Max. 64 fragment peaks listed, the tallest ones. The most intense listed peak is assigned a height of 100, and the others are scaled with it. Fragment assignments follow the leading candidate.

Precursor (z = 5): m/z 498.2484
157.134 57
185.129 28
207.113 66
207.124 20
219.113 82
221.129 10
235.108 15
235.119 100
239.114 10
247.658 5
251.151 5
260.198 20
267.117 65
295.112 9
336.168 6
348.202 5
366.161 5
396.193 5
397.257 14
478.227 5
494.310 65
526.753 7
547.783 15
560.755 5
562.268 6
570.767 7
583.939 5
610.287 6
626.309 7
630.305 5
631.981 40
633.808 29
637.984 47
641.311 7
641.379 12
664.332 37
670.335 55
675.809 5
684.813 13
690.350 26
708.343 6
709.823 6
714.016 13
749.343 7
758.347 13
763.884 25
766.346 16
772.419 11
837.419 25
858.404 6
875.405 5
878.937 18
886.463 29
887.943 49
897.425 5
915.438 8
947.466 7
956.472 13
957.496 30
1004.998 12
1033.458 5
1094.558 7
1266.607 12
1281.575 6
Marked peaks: y2 = 260.198, y3 = 397.257, y4 = 494.310, y4(2+) = 247.658, y5 = 641.379, y6 = 772.419, y7 = 886.463, y8 = 957.496, y9 = 1094.558, y9(2+) = 547.783, y11 = 1266.607, y11(2+) = 633.808, y12(2+) = 690.350, y13(2+) = 763.884, y14(2+) = 837.419, y15(2+) = 887.943, y16(2+) = 956.472, y16(3+) = 637.984, y17(2+) = 1004.998, y17(3+) = 670.335, y18(3+) = 714.016, b2 = 185.129, b15(2+) = 858.404, y15-H2O(2+) = 878.937, y16-H2O(2+) = 947.466, a2 = 157.134, AY-CO internal = 207.113, PH-CO internal = 207.124, AY internal = 235.108, PH internal = 235.119, HT internal = 239.114, HL internal = 251.151, YM-CO internal = 267.117, YM internal = 295.112, PHT internal = 336.168, PHL internal = 348.202, MPH internal = 366.161, TFF internal = 396.193, PHTFF internal = 630.305
Call: LAYMPHTFFIGDHANMFPHLK - almost certain, 99%
Precursor error: +1.1 ppm
Bond coverage: 17 of 20
Organism: Homo sapiens
Measured neutral mass: 2486.206 Da
Stretches of unproven order: L1-A2, G11-D12, L20-K21

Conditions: Material from Homo sapiens was analysed. Sample conditions: material: gel band of OGT protein; extract: SDS-PAGE in-gel trypsin digest. Digestion was done with trypsin. MS2 spectra: HCD, acquired on Orbitrap Fusion Lumos.